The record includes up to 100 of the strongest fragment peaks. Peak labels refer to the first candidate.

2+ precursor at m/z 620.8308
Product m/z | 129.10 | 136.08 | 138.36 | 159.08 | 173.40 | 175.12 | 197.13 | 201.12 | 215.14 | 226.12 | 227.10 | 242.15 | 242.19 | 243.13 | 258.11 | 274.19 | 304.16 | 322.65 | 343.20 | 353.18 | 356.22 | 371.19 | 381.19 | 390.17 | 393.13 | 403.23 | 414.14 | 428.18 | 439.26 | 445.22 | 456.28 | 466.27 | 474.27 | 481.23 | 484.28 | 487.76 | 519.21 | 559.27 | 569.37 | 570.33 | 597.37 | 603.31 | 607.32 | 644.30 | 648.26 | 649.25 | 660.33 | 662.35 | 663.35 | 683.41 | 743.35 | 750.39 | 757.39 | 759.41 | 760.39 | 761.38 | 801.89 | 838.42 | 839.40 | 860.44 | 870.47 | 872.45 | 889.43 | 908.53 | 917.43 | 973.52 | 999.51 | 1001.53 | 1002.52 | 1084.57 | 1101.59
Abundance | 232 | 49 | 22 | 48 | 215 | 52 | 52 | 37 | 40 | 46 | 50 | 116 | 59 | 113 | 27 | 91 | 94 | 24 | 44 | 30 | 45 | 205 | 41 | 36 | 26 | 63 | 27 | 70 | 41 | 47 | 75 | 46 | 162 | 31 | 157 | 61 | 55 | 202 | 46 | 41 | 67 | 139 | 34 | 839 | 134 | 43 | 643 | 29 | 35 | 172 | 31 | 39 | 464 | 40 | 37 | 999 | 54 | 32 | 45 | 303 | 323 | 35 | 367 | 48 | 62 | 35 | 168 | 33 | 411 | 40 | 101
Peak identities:
| m/z | ion |
|---|---|
| 644.30 | y5+ |
| 757.39 | y6+ |
| 870.47 | y7+ |
| 371.19 | b4+ |
| 999.51 | y8+ |
| 484.28 | b5+ |
| 242.15 | b3+ |
| 304.16 | y2+ |
| 456.28 | a5+ |
| 597.37 | b6+ |
| 175.12 | y1+ |
| 569.37 | a6+ |
| 466.27 | b5-H2O+ |
| 356.22 | internal LEI |
| 343.20 | a4+ |
| 353.18 | b4-H2O+ |
| 322.65 | y5++ |
Sequence: GALEILPQDER [99%]
Molecular formula: C53H89N15O19
Monoisotopic mass: 1239.6459 Da
Mass error: +0.9 ppm
Explained intensity: 32%
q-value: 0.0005
Source protein: ECF RNA polymerase sigma factor SigK (sigK, A0A0D8FYM4)
Order not fixed by the main ion series: G1-L3, P7-D9

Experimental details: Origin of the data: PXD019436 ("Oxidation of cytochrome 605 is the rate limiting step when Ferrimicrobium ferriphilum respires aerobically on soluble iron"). Source species: Ferrimicrobium acidiphilum DSM 19497. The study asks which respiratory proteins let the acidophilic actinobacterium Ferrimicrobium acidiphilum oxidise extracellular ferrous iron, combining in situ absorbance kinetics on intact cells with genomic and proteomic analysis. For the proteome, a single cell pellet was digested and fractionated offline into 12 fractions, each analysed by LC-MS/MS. Conditions of this sample: run type: fraction series; strain: DSM 19497; material: cells; fraction: basic reverse phase fraction 06. Peptides were produced with trypsin as the protease. The measurements used Orbitrap Fusion as the mass spectrometer and HCD for fragmentation.